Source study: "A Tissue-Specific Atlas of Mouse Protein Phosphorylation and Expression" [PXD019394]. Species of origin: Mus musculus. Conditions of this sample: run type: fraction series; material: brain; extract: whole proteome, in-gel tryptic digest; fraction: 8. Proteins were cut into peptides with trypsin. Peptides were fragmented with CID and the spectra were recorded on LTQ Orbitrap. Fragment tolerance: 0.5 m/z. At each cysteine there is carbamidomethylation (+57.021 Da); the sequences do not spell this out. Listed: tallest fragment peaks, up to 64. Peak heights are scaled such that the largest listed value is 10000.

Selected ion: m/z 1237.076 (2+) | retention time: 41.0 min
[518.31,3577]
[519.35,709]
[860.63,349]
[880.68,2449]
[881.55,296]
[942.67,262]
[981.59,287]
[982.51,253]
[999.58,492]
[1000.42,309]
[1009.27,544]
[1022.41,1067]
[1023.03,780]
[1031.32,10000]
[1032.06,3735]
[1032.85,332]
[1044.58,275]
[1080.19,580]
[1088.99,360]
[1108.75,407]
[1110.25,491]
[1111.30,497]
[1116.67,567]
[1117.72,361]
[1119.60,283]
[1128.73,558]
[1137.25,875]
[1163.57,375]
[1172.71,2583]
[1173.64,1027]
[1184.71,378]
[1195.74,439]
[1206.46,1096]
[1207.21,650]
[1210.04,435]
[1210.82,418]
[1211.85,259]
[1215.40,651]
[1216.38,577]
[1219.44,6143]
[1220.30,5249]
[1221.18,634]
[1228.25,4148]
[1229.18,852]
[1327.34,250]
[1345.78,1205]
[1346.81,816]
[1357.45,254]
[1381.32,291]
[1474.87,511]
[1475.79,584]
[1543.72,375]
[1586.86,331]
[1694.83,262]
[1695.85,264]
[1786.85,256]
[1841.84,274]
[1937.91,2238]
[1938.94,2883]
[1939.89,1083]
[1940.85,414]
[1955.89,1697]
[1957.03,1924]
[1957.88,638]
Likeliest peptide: EAPDTAEREETQQQVQDLETR
Match probability: 99%
Mods: none
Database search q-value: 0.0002
From protein: Homer protein homolog 3 (Homer3, Q99JP6)
Residues: 278-298
Taxon: Mus musculus
Residues the ladder does not order: P3-D4, T5-E7, R8-E9, T11-Q12, V15-D17, L18-R21
Explained peaks:
[518.31,3577] "y(4)"
[519.35,709] "y(4)+i"
[860.63,349] "y(7)"
[880.68,2449] "y(14)(2+)"
[881.55,296] "unknown"
[942.67,262] "unknown"
[981.59,287] "b(9)-H2O"
[982.51,253] "unknown"
[999.58,492] "b(9)"
[1000.42,309] "b(9)+i"
[1009.27,544] "unknown"
[1022.41,1067] "y(17)-H2O(2+) or y(17)-NH3(2+)"
[1023.03,780] "unknown"
[1031.32,10000] "y(17)(2+)"
[1032.06,3735] "unknown"
[1032.85,332] "unknown"
[1044.58,275] "unknown"
[1080.19,580] "unknown"
[1088.99,360] "unknown"
[1108.75,407] "unknown"
[1110.25,491] "unknown"
[1111.30,497] "unknown"
[1116.67,567] "y(9)"
[1117.72,361] "y(9)+i"
[1119.60,283] "unknown"
[1128.73,558] "unknown"
[1137.25,875] "y(19)(2+)"
[1163.57,375] "unknown"
[1172.71,2583] "y(20)(2+)"
[1173.64,1027] "unknown"
[1184.71,378] "unknown"
[1195.74,439] "unknown"
[1206.46,1096] "unknown"
[1207.21,650] "unknown"
[1210.04,435] "unknown"
[1210.82,418] "unknown"
[1211.85,259] "unknown"
[1215.40,651] "unknown"
[1216.38,577] "unknown"
[1219.44,6143] "unknown"
[1220.30,5249] "unknown"
[1221.18,634] "unknown"
[1228.25,4148] "precursor-H2O(2+)"
[1229.18,852] "unknown"
[1327.34,250] "unknown"
[1345.78,1205] "y(11)"
[1346.81,816] "y(11)+i"
[1357.45,254] "b(12)"
[1381.32,291] "unknown"
[1474.87,511] "y(12)"
[1475.79,584] "y(12)+i"
[1543.72,375] "unknown"
[1586.86,331] "y(13)-NH3"
[1694.83,262] "b(15)-H2O"
[1695.85,264] "unknown"
[1786.85,256] "unknown"
[1841.84,274] "unknown"
[1937.91,2238] "b(17)-H2O"
[1938.94,2883] "unknown"
[1939.89,1083] "unknown"
[1940.85,414] "unknown"
[1955.89,1697] "b(17)"
[1957.03,1924] "b(17)+i"
[1957.88,638] "unknown"